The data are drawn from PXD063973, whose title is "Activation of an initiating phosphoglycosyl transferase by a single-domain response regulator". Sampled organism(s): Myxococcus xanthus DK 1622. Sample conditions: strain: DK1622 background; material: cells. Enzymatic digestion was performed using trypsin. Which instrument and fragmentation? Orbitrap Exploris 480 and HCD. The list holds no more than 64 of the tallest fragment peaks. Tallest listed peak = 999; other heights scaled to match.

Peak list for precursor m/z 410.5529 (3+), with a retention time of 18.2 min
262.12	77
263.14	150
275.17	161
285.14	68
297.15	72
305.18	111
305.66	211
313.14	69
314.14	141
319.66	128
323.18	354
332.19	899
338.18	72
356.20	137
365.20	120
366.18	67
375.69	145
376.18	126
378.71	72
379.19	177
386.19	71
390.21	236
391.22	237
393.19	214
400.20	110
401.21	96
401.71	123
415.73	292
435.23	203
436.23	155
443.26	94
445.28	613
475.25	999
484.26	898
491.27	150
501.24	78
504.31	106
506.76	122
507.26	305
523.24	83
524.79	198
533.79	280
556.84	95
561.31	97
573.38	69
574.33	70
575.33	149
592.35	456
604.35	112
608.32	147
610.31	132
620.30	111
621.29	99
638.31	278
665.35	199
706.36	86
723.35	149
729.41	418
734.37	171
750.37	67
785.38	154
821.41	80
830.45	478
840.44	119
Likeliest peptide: YVHTHFLGGAK, 99%
Theoretical neutral mass: 1228.6353 Da
Precursor error: +1.3 ppm
Share of listed intensity explained: 63%
Cleavages seen: 9 of 10
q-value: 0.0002
Protein's organism: Myxococcus xanthus
Precursor neutral mass: 1228.637 Da
Cleavage: one end was not made by the enzyme
Order taken from the database: A10-K11
Interpreted peaks:
262.12	77 (none)
263.14	150 (b2)
275.17	161 (y3)
285.14	68 (HF internal)
297.15	72 (none)
305.18	111 (none)
305.66	211 (none)
313.14	69 (none)
314.14	141 (none)
319.66	128 (b5^2)
323.18	354 (y9^3)
332.19	899 (y4)
338.18	72 (VHT internal)
356.20	137 (y10^3)
365.20	120 (none)
366.18	67 (none)
375.69	145 (none)
376.18	126 (HTH internal)
378.71	72 (none)
379.19	177 (none)
386.19	71 (THF internal)
390.21	236 (none)
391.22	237 (none)
393.19	214 (b6^2)
400.20	110 (b3)
401.21	96 (none)
401.71	123 (none)
415.73	292 (y8^2)
435.23	203 (none)
436.23	155 (none)
443.26	94 (none)
445.28	613 (y5)
475.25	999 (y9-H2O^2)
484.26	898 (y9^2)
491.27	150 (none)
501.24	78 (b4)
504.31	106 (none)
506.76	122 (b9^2)
507.26	305 (none)
523.24	83 (HTHF internal)
524.79	198 (y10-H2O^2)
533.79	280 (y10^2)
556.84	95 (none)
561.31	97 (none)
573.38	69 (none)
574.33	70 (none)
575.33	149 (none)
592.35	456 (y6)
604.35	112 (none)
608.32	147 (none)
610.31	132 (a5)
620.30	111 (b5-H2O)
621.29	99 (none)
638.31	278 (b5)
665.35	199 (none)
706.36	86 (none)
723.35	149 (none)
729.41	418 (y7)
734.37	171 (none)
750.37	67 (none)
785.38	154 (b6)
821.41	80 (none)
830.45	478 (y8)
840.44	119 (none)